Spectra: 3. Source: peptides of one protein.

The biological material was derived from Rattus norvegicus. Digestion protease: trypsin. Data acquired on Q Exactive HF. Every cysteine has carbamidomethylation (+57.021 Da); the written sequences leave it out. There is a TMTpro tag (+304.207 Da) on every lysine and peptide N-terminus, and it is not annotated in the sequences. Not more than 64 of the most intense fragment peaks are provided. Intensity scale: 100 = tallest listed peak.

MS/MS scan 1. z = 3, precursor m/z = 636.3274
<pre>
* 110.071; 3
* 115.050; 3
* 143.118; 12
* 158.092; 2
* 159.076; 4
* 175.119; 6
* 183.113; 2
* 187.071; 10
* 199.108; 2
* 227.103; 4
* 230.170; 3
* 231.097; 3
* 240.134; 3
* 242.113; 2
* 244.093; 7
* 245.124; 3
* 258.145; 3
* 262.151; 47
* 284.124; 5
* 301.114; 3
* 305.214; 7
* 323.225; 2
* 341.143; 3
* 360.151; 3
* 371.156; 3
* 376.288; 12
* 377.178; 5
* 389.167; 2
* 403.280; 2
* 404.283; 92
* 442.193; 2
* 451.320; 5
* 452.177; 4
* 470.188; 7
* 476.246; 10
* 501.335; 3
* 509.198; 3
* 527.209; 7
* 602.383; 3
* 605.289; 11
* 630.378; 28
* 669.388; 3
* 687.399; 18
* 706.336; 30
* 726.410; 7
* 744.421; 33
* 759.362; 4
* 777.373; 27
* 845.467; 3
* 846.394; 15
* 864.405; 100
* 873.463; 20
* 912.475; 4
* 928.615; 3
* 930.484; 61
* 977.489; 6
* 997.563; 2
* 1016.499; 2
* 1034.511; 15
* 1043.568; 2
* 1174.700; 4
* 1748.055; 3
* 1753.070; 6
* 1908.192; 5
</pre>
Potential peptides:
- VPEGGEGISATEVDSR: confident
Peak assignments: 864.405 y8, 404.283 b1, 930.484 b7, 262.151 y2, 744.421 b5, 706.336 y6, 630.378 b3, 777.373 y7, 873.463 b6, 687.399 b4, 846.394 y8-H2O, 1034.511 y10, 376.288 a1, 605.289 y5, 476.246 y4, 187.071 int(EG), 244.093 int(EGG), 527.209 int(PEGGEG), 470.188 int(PEGGE), 305.214 tag ion, 726.410 b5-H2O, 175.119 y1, 977.489 y9, 377.178 y3, 284.124 int(PEG), 912.475 b7-H2O, 759.362 y7-H2O, 159.076 int(SA), 227.103 int(PE), 231.097 int(TE), 501.335 b2, 602.383 a3, 845.467 a6, 341.143 int(PEGG), 115.050 int(GG), 240.134 int(GIS-H2O), 301.114 int(GGEG), 669.388 b4-H2O, 245.124 y2-NH3, 258.145 int(GIS), 360.151 y3-NH3, 1043.568 b8, 158.092 y1-NH3, 1016.499 y10-H2O, 389.167 int(SATE), 199.108 int(PE-CO)

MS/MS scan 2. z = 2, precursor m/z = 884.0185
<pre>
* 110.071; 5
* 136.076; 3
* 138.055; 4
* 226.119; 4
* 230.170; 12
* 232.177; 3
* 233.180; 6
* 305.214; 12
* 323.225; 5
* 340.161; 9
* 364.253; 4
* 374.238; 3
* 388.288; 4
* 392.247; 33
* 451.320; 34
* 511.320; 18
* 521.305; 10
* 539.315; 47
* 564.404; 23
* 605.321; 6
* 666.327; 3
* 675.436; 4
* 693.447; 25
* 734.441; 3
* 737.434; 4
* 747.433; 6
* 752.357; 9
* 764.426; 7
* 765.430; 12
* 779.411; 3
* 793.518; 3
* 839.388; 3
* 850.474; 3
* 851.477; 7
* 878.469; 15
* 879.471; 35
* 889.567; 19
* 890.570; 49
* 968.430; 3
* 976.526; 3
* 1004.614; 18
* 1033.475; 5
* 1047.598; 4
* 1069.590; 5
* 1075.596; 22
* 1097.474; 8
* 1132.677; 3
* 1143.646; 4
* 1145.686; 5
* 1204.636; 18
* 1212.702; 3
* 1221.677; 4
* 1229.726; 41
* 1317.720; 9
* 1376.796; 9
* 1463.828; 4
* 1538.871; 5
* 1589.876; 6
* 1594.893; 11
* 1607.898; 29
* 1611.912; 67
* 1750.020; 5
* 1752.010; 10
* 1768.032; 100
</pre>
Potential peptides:
- SFPQNPVELK: confident
Peak assignments: 539.315 b2, 451.320 y1, 392.247 b1, 693.447 y3, 564.404 y2, 889.567 y5, 511.320 a2, 878.469 b5, 305.214 tag ion, 521.305 b2-H2O, 340.161 int(PQN), 764.426 b4, 675.436 y3-H2O, 364.253 a1, 850.474 a5

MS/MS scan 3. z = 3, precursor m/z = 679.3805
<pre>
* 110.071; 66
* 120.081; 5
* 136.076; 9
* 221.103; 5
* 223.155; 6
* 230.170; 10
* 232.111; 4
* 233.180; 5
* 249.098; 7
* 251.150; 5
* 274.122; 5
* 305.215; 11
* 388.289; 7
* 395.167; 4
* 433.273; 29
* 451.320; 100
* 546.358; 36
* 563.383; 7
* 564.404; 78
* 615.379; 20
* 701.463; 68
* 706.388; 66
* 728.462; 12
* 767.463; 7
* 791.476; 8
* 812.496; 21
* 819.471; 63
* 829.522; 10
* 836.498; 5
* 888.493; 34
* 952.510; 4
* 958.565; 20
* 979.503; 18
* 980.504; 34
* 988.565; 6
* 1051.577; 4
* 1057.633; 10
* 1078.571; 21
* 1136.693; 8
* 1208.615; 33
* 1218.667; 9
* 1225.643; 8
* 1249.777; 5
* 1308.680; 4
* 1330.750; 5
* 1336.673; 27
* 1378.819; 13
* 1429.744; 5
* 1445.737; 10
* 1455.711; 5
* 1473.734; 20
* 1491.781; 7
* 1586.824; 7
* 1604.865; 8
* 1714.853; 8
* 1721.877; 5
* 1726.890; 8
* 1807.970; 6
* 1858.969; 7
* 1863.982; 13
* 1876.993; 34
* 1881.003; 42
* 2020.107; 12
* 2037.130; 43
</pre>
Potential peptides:
- QLCLCVEQHIK: confident
Peak assignments: 451.320 y1, 564.404 y2, 701.463 y3, 706.388 b3, 110.071 immonium H, 819.471 b4, 546.358 b2, 433.273 b1, 1078.571 b6, 812.496 y4-NH3, 958.565 y5, 979.503 b5, 305.215 tag ion, 829.522 y4, 1057.633 y6, 791.476 a4, 1586.824 y10-NH3, 223.155 int(HI-CO), 274.122 int(LC), 1330.750 y8, 251.150 int(HI), 1455.711 b9-NH3, 395.167 int(EQH)

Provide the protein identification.
Microtubule-actin cross-linking factor 1 (Macf1, D3ZHV2).